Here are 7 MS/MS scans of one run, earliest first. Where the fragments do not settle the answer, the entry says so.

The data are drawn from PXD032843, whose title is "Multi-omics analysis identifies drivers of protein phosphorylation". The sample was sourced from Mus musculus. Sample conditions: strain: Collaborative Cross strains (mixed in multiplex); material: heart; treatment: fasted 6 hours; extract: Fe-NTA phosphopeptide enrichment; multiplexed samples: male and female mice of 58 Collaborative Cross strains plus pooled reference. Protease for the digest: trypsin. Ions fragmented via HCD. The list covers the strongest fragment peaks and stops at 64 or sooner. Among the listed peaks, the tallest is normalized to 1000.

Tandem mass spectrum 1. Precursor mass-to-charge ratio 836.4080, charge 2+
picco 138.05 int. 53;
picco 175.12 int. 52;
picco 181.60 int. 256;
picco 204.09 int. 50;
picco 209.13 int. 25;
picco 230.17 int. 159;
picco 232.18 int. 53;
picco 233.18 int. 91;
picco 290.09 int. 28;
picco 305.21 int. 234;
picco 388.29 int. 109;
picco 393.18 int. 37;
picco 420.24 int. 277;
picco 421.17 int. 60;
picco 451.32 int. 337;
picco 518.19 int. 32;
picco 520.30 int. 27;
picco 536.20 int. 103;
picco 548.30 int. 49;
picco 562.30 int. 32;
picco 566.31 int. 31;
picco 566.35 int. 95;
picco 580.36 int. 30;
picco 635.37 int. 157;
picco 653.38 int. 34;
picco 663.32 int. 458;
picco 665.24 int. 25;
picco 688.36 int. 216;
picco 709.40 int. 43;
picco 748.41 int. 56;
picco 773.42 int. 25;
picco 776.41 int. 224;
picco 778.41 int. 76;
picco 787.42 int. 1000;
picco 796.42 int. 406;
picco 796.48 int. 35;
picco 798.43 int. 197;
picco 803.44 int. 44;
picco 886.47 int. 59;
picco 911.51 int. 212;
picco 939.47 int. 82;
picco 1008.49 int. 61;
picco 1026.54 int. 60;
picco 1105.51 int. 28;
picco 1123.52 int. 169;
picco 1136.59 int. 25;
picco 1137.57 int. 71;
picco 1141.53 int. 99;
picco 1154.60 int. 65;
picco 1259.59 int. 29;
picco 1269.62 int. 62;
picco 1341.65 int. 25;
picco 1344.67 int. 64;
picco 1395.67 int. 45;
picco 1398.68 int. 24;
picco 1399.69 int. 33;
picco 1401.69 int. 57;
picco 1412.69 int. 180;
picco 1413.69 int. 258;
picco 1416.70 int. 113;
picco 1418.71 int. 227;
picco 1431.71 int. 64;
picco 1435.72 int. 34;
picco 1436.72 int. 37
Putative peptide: [+304.2071]-DQDLYS[+79.9663]DK[+304.2071]
Confidence: high
Matched intensity: 51%
Backbone bonds with an ion: 7 of 7
Interpreted peaks:
305.21 cleaved tag
420.24 b1
451.32 y1
520.30 a2
548.30 b2
566.35 y2
635.37 y3-H3PO4
663.32 b3
748.41 a4
776.41 b4
787.42 prec-H3PO4 2+
798.43 y4-H3PO4
911.51 y5-H3PO4
939.47 b5
1008.49 b6-H3PO4
1026.54 y6-H3PO4
1123.52 b7-H3PO4
1154.60 y7-H3PO4

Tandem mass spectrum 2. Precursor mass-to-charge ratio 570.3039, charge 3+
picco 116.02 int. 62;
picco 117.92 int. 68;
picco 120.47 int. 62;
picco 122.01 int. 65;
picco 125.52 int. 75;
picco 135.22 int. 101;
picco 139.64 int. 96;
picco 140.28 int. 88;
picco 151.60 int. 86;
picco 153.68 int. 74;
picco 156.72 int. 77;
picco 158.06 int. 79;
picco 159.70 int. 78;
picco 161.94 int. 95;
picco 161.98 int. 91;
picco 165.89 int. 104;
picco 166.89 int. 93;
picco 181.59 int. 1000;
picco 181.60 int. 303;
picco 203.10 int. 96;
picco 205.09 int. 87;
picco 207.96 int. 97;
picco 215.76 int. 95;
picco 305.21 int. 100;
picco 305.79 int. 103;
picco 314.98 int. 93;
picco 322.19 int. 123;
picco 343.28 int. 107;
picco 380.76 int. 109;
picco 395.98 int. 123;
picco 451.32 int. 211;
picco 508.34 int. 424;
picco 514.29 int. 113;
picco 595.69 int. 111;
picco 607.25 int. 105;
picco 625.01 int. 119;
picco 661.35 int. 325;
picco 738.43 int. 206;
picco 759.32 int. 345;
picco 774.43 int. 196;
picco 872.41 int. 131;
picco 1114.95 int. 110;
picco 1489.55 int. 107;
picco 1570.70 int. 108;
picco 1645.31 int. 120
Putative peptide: [+304.2071]-AS[+79.9663]SEIVTEGK[+304.2071]
Confidence: low
Competing matches: [+304.2071]-ASS[+79.9663]EIVTEGK[+304.2071] (low)
Localization is not certain.
Interpreted peaks (first sequence):
305.21 cleaved tag
451.32 y1
508.34 y2
661.35 b4-H3PO4
738.43 y4
759.32 b4
774.43 b5-H3PO4
872.41 b5

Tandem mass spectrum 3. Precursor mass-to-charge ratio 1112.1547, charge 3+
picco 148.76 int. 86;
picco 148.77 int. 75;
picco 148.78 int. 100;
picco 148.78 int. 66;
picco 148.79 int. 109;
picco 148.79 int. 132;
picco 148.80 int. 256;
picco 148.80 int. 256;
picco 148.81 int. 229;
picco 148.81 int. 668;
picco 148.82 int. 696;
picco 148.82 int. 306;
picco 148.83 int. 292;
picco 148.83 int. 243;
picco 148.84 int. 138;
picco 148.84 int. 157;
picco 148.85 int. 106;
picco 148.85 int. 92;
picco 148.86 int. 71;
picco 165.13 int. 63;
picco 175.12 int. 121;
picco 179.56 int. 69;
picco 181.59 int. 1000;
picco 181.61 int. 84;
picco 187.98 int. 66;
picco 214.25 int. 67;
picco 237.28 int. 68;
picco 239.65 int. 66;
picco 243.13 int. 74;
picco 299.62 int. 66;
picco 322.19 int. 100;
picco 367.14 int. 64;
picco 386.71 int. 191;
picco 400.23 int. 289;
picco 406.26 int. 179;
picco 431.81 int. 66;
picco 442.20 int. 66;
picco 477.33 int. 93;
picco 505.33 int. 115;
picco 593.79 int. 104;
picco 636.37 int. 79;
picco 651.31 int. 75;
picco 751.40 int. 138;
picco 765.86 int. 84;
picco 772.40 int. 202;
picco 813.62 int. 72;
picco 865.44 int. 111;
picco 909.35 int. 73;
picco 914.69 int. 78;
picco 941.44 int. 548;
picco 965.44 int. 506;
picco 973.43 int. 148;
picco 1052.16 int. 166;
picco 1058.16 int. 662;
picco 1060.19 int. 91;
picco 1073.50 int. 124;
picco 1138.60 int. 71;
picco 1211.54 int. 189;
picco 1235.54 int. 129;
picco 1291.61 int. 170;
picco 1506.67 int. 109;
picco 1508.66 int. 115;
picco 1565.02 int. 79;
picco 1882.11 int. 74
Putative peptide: [+304.2071]-TVMDGGLES[+79.9663]DGPNM[+15.9949]TENGLEDESRPQR
Confidence: fairly high
Matched intensity: 24%
Backbone bonds with an ion: 12 of 26
Interpreted peaks:
175.12 y1
322.19 y5 2+
386.71 y6 2+
400.23 y3
406.26 b1
477.33 a2
505.33 b2
593.79 y10 2+
636.37 b3
751.40 b4
765.86 y13 2+
772.40 y6
865.44 b6
941.44 y17-CH4SO 2+
973.43 y17 2+
1291.61 b10-H3PO4

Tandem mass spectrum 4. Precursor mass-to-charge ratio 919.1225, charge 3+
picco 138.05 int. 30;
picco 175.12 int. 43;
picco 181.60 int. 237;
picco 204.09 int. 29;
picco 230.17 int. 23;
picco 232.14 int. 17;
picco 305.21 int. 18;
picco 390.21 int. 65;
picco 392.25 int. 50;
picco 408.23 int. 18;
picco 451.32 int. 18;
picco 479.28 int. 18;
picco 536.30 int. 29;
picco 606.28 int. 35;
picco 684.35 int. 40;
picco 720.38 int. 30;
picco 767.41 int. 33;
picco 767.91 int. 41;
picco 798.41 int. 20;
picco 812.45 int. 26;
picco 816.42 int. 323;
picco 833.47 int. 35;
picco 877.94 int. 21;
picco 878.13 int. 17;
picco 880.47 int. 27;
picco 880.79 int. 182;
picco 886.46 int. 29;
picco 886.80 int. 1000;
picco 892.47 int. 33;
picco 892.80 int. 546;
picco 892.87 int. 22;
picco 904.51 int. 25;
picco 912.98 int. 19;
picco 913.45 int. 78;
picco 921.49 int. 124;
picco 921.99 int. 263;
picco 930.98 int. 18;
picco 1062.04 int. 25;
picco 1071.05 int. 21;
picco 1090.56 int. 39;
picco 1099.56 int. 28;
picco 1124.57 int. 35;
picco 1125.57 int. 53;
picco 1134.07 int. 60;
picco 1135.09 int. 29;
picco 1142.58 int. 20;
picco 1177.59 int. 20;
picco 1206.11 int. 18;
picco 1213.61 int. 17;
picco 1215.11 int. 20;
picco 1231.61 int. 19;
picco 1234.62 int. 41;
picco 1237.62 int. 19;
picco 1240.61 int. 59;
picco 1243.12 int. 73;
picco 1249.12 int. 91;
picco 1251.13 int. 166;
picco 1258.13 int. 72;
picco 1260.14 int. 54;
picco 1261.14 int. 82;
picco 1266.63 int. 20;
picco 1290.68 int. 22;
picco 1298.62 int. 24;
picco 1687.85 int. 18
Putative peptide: [+304.2071]-SSGPSLAGTVESRPQT[+79.9663]PLSEASGR
Confidence: medium
Competing matches: [+304.2071]-SSGPSLAGTVES[+79.9663]RPQTPLSEASGR (very low)
Localization is not certain.
Interpreted peaks (first sequence):
175.12 y1
232.14 y2
305.21 cleaved tag
390.21 y4
392.25 b1
479.28 b2
536.30 b3
606.28 y6
684.35 y13-H3PO4 2+
720.38 b5
767.41 b13 2+
767.91 b13 2+ isotope
798.41 y8-H2O
816.42 y8
833.47 b6
886.46 prec-H3PO4 3+
904.51 b7
913.45 prec-NH3 3+
921.49 b16-H3PO4 2+
921.99 b16-H3PO4 2+ isotope
1124.57 y11-H3PO4
1290.68 b11

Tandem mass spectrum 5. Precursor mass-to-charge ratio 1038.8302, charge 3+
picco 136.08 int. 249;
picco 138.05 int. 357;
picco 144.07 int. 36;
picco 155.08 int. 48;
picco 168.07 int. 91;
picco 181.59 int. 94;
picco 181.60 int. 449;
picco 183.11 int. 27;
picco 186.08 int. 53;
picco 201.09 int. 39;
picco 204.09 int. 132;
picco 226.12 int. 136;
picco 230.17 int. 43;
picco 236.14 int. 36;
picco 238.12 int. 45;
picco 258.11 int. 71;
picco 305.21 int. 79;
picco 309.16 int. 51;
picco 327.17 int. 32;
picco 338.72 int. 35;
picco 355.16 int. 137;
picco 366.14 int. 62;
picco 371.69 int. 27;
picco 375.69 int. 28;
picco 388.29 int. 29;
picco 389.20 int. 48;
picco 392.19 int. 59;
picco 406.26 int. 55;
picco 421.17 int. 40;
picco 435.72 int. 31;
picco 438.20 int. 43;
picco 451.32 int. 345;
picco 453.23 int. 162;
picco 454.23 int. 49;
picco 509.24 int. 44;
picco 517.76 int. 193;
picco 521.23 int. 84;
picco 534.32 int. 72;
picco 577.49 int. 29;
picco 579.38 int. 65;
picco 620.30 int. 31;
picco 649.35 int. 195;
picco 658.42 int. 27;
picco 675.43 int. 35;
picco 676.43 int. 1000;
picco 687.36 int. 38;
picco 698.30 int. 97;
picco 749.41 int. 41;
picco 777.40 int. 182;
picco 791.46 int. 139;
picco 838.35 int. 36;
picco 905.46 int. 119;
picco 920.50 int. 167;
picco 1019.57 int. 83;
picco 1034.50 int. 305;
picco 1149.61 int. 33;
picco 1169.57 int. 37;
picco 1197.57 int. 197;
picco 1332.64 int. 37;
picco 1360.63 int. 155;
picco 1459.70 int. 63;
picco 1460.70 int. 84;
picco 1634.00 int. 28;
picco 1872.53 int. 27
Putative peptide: [+304.2071]-TQDQQEYYVTT[+79.9663]PGAEVEDPQK[+304.2071]
Confidence: medium
Competing matches: [+304.2071]-TQDQQEYYVT[+79.9663]TPGAEVEDPQK[+304.2071] (very low)
Localization is not certain.
Interpreted peaks (first sequence):
136.08 imm. Y
155.08 internal-PG
201.09 internal-AE
226.12 internal-PQ
258.11 internal-QE
305.21 cleaved tag
338.72 y3 2+
355.16 internal-PGAE
406.26 b1
421.17 internal-QEY
451.32 y1
454.23 internal-PGAEV
534.32 b2
579.38 y2
649.35 b3
658.42 y3-H2O
676.43 y3
687.36 y10 2+
749.41 a4
777.40 b4
791.46 y4
905.46 b5
920.50 y5
1019.57 y6
1034.50 b6
1169.57 a7
1197.57 b7
1332.64 a8
1360.63 b8
1459.70 b9
1460.70 b9 isotope

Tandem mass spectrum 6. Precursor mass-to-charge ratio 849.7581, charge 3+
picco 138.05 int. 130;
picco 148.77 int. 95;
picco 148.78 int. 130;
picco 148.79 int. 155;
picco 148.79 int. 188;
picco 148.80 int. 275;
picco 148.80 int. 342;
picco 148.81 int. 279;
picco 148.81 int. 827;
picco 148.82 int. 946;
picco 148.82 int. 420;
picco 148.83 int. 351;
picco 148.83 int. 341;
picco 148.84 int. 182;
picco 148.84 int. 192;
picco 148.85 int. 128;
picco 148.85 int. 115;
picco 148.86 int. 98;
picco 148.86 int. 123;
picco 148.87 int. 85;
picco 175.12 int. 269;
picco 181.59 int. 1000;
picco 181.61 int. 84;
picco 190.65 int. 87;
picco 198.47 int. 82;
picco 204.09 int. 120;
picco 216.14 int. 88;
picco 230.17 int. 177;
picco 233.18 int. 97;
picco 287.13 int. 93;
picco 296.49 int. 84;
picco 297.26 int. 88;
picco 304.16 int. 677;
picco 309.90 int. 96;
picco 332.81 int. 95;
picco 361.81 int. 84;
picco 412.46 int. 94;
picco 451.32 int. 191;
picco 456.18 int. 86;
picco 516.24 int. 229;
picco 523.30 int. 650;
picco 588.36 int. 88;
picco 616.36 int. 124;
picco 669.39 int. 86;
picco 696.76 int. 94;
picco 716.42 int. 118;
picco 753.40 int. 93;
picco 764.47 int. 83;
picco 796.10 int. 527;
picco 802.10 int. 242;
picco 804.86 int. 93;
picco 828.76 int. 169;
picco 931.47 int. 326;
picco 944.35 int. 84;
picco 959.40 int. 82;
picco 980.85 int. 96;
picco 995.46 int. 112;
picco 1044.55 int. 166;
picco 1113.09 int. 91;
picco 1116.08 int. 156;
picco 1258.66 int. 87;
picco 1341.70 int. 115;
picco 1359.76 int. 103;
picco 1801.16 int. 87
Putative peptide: [+304.2071]-M[+15.9949]LDAEDIVNT[+79.9663]PK[+304.2071]PDER
Confidence: fairly high
Matched intensity: 20%
Backbone bonds with an ion: 5 of 15
Interpreted peaks:
175.12 y1
287.13 y2-NH3
304.16 y2
516.24 y4
523.30 y6 2+
616.36 b3-CH4SO
931.47 b6-CH4SO
995.46 b6
1044.55 b7-CH4SO

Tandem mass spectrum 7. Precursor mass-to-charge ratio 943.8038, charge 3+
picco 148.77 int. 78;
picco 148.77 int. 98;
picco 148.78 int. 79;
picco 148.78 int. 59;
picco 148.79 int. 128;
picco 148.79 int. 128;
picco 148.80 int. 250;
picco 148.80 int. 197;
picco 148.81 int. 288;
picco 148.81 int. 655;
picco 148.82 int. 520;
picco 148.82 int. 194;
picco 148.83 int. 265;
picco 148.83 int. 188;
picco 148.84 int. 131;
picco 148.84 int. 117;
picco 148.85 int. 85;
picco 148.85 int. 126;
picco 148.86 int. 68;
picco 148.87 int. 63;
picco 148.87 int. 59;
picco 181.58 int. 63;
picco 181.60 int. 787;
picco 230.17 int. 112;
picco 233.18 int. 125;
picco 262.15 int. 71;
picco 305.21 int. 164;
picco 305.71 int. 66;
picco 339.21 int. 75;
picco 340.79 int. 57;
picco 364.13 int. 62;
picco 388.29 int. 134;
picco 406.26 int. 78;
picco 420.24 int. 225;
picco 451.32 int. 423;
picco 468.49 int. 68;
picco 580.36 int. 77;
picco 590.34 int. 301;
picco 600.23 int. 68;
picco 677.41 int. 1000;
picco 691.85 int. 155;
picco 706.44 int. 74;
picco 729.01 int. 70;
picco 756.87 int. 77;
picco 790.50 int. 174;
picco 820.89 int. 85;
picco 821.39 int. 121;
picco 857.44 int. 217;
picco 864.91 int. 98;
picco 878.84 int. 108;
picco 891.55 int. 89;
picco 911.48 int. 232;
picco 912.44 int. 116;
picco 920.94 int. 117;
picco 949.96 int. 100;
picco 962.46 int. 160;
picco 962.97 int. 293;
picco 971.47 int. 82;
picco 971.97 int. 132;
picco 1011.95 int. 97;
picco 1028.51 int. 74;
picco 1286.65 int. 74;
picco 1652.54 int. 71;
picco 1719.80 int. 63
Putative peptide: [+304.2071]-DC[+57.0215]AK[+304.2071]S[+79.9663]DDEESLTLPEK[+304.2071]
Confidence: high
Matched intensity: 28%
Backbone bonds with an ion: 6 of 15
Interpreted peaks:
305.21 cleaved tag
339.21 y3 2+
420.24 b1
451.32 y1
580.36 y2
677.41 y3
691.85 b7-H3PO4 2+
790.50 y4
820.89 b9-H3PO4 2+
821.39 b9-H3PO4 2+ isotope
891.55 y5
920.94 b11-H3PO4 2+
971.47 b12-H3PO4 2+
971.97 b12-H3PO4 2+ isotope